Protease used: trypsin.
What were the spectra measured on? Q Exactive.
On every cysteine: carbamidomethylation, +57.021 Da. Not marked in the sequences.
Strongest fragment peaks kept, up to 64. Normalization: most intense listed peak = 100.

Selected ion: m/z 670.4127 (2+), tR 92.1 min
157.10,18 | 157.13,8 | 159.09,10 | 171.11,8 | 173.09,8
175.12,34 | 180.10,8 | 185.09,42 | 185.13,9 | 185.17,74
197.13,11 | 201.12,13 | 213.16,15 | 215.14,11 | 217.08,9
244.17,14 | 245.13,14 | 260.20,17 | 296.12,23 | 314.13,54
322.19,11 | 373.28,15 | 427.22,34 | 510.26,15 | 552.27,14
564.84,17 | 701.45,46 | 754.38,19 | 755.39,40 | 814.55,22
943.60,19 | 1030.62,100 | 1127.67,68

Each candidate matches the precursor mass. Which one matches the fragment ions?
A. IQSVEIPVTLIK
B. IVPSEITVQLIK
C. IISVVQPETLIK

B fits best.

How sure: secure, 99%
Peaks accounted for: 157.10 is PS-CO internal; 185.09 is PS internal; 185.17 is a2; 197.13 is VP internal; 201.12 is TV internal; 213.16 is b2; 215.14 is IT internal; 217.08 is SE internal; 260.20 is y2; 296.12 is PSE-H2O internal; 314.13 is PSE internal; 373.28 is y3; 427.22 is PSEI internal; 701.45 is y6; 814.55 is y7; 943.60 is y8; 1030.62 is y9; 1127.67 is y10